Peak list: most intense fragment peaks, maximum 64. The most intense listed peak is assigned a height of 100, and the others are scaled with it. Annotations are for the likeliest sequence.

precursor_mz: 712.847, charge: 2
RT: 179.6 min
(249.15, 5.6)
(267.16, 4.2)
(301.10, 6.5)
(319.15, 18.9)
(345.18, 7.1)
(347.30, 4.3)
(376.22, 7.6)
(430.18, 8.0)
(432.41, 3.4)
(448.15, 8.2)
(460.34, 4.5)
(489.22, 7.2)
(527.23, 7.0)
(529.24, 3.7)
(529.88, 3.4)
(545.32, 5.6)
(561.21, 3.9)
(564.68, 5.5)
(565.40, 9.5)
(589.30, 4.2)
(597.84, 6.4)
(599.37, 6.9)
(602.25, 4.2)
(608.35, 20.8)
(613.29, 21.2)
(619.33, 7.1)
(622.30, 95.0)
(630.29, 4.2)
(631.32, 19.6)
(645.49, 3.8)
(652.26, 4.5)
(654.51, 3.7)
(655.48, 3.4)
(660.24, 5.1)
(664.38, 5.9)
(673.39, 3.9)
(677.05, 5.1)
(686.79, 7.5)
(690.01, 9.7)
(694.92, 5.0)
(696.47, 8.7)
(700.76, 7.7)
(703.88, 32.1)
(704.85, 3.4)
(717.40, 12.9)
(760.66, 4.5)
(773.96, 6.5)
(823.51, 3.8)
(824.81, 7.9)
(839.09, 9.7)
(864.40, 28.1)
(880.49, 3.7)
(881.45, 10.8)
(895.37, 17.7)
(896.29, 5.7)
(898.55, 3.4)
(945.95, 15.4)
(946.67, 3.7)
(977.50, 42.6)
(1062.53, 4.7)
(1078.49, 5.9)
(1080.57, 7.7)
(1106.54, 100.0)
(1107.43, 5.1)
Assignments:
319.15 y2 +HY
448.15 y3 +E
561.21 y4 +I
880.49 y7 +GDF
1080.57 y9 +SL
345.18 b1 +[TMT6plex]-D
545.32 b3 +SL
602.25 b4 +G
717.40 b5 +D
864.40 b6 +F
977.50 b7 +I
1106.54 b8 +E
622.30 b9²⁺ +H
301.10 y2-H2O
430.18 y3-H2O
1062.53 y9-H2O
527.23 b3-H2O
613.29 b9-H2O²⁺
703.88 p-H2O²⁺
1107.43 b8 isotope
Best candidate: [TMT6plex]-DSLGDFIEHY 99%
Modifications: a TMT 6/10/11-plex tag on the N-terminus | Intensity explained: 58% | Bond coverage: 8 of 9 | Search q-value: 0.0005 | Measured neutral mass: 1423.679 Da

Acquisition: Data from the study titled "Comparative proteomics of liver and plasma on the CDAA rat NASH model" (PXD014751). Sample source (organism): Rattus norvegicus. Sample details: strain: Han Wistar (RjHan:WI); time: 12 weeks on diet; diet: CDAA and CSAA animals mixed in one TMT plex. The proteins had been digested by trypsin. The mass spectrometer used was Orbitrap Fusion Lumos, with CID as the fragmentation method. Low-resolution MS/MS; allow 0.5 m/z on fragment masses.